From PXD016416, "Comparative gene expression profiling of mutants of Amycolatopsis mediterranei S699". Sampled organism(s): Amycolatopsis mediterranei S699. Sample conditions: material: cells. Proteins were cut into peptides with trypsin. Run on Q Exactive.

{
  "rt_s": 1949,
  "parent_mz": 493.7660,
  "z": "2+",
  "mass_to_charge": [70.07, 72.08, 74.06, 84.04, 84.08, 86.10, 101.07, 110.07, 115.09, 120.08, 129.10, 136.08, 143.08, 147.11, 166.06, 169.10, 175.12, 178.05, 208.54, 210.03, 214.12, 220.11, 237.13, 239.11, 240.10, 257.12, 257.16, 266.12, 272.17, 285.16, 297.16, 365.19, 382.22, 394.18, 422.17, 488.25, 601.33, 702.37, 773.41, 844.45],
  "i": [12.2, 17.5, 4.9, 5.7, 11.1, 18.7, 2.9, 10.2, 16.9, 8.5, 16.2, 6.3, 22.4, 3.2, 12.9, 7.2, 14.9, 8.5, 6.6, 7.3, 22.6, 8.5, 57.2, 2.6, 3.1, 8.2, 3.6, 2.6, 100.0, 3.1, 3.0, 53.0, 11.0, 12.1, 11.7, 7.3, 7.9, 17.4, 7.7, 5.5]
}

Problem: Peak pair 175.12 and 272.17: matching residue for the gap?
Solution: A gap of 97.05 fits proline (P), residue mass 97.05.

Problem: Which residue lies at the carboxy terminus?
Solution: Arginine, symbol R.

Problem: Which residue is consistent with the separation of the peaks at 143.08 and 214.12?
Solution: The two peaks differ by 71.04; this matches alanine (A), residue mass 71.04.

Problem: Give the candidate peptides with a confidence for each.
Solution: AAAATLTDPR (0.99)

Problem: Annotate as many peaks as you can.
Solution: 272.17 y2, 214.12 b3, 143.08 b2, 86.10 imm L/I, 702.37 y6, 115.09 a2, 175.12 y1, 70.07 imm P, 601.33 y5, 773.41 y7, 488.25 y4, 844.45 y8, 74.06 imm T, 285.16 b4

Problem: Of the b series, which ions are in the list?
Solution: b2, b3 and b4.

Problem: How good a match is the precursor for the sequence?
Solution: Calculated m/z: 493.7669; error: -1.8 ppm.

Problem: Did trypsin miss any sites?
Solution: There are none.

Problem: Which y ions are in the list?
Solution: y1, y2, y4, y5, y6, y7 and y8.